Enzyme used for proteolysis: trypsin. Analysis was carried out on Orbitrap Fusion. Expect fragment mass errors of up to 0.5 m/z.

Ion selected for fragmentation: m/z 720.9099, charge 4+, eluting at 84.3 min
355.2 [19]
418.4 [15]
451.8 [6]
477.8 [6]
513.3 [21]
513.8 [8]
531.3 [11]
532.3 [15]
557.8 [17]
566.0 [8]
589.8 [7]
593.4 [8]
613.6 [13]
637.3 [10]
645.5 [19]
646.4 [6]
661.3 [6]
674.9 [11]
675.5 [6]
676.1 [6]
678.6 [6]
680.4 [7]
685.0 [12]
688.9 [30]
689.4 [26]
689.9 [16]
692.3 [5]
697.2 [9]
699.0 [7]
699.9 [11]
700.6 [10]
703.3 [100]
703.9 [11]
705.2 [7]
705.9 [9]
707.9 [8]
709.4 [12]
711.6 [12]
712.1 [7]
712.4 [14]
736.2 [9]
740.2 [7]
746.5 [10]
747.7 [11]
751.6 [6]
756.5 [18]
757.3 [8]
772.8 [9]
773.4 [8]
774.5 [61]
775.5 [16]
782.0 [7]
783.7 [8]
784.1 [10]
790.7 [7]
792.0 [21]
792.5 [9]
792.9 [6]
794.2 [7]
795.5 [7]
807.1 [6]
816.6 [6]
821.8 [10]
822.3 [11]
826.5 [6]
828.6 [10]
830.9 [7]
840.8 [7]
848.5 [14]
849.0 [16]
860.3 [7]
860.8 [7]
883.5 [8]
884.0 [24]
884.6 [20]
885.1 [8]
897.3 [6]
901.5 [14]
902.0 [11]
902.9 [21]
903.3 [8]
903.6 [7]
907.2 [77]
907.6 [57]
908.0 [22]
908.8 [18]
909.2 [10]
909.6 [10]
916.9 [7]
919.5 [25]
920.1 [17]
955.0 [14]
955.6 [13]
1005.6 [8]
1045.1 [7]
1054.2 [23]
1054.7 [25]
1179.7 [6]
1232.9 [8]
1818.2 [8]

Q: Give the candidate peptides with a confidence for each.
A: [TMTpro]-IINEPTAAAIAYGLDK[TMTpro]GGRGER
ID confidence: 0.99
Alternatives: none found

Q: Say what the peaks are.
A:
532.3 → y7++
674.9 → y10++
792.0 → y12++
848.5 → y13++
884.0 → y14++
919.5 → y15++
955.0 → y16++
1005.6 → y17++
1054.2 → y18++
703.3 → y18+++
418.4 → b1+
531.3 → b2+
645.5 → b3+
774.5 → b4+
795.5 → b13++
1818.2 → b15+
1045.1 → y18-H2O++
513.3 → b2-H2O+
756.5 → y11++ or b4-H2O+
775.5 → b4+ iso1